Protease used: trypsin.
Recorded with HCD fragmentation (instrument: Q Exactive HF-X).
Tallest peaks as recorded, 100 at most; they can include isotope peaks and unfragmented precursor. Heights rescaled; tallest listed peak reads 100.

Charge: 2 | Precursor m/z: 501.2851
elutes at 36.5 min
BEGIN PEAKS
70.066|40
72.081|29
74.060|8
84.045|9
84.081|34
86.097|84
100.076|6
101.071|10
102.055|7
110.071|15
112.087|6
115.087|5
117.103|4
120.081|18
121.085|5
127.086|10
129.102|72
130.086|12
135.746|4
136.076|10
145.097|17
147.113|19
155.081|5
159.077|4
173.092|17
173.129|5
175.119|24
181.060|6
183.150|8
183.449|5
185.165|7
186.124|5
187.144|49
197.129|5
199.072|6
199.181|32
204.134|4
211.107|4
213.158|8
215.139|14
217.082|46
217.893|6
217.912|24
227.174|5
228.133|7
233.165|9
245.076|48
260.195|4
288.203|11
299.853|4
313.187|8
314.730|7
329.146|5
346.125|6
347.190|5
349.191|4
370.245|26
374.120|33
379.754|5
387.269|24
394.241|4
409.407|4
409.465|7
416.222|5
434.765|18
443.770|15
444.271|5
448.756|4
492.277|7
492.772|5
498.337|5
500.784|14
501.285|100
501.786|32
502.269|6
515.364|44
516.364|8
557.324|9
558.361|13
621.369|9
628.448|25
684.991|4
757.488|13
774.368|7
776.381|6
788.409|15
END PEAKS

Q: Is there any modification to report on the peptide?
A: Nope.

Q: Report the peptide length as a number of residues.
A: It has 8 residues.

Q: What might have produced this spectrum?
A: DEEIKVLR (99%)

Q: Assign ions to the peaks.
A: imm(V) (72.08) | imm(E-H2O) (84.05) | imm(K-NH3) (84.08) | imm(L/I) (86.10) | imm(E) (102.06) | imm(R-NH3) (112.09) | y1 (175.12) | int VL-CO (185.17) | int VL (213.16) | a2 (217.08) | b2 (245.08) | y2 (288.20) | y5 2+ (314.73) | a3 (346.13) | y3-NH3 (370.25) | b3 (374.12) | y3 (387.27) | y7-H2O 2+ (434.77) | y7 2+ (443.77) | y7 2+ isotope (444.27) | precursor-H2O 2+ (492.28) | precursor-NH3 2+ (492.77) | y4-NH3 (498.34) | precursor 2+ (501.29) | precursor 2+ isotope (501.79) | y4 (515.36) | y4 isotope (516.36) | y5 (628.45) | y6 (757.49)

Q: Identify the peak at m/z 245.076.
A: What appears at m/z 245.076 is b2, namely the first 2 residues (DE), charge 1+.

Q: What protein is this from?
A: Isoform 3 of Kinesin-like protein KIF1B (Kif1b, Q60575-3), residues 841 to 848.

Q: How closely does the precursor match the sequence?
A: The calculated m/z is 501.2849, so the error is +0.3 ppm.

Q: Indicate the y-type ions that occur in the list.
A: y1, y2, y3, y4, y5, y6 and y7.